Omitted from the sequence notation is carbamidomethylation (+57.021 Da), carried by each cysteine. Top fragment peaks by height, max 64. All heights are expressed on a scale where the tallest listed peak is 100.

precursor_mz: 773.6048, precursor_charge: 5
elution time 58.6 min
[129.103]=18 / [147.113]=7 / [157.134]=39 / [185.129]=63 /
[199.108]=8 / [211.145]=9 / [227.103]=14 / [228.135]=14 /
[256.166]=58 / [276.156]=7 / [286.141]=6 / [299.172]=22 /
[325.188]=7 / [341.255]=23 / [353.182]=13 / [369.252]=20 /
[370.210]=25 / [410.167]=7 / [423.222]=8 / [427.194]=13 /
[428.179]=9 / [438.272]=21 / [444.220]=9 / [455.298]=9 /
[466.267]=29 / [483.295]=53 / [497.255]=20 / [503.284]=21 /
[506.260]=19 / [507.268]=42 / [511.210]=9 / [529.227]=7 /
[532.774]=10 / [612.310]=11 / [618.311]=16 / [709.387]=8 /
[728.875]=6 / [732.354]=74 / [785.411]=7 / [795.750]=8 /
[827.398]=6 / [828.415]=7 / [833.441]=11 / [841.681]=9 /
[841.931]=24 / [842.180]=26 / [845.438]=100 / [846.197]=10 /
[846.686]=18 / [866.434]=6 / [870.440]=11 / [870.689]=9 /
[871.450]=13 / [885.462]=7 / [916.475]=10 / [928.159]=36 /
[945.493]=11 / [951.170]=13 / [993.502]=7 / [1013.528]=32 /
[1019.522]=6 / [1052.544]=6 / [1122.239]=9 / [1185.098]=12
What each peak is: 129.103 is y1-H2O | 147.113 is y1 | 157.134 is a2 | 185.129 is b2 | 199.108 is int. PE-CO | 227.103 is int. PE | 228.135 is int. LN | 256.166 is b3 | 276.156 is y2 | 286.141 is int. GLD | 299.172 is int. ALN | 325.188 is int. LNP | 341.255 is a4 | 369.252 is b4 | 370.210 is int. AALN | 423.222 is y7++ | 428.179 is int. NPES | 444.220 is int. KNSN | 455.298 is a5 | 466.267 is b5-NH3 | 483.295 is b5 | 503.284 is y4 | 507.268 is y9++ | 529.227 is int. PESNT | 618.311 is y5 | 709.387 is b7 | 728.875 is y13++ | 732.354 is y6 | 785.411 is y14++ | 828.415 is y7-NH3 | 845.438 is y7 | 871.450 is y23+++ | 916.475 is y8 | 928.159 is y25+++ | 993.502 is b10-H2O | 1013.528 is y9 | 1019.522 is y18++ | 1052.544 is y29+++
Best match: LAALNPESNTAGLDIFAKFSAYIKNSNPALNDNLEK
Estimated confidence: 99%
Calculated monoisotopic mass: 3862.9741 Da
Error: +3.5 ppm
Share of listed intensity explained: 73%
Species: Homo sapiens

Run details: The sample was sourced from Homo sapiens. Protease: trypsin. The peptide ions were fragmented by HCD.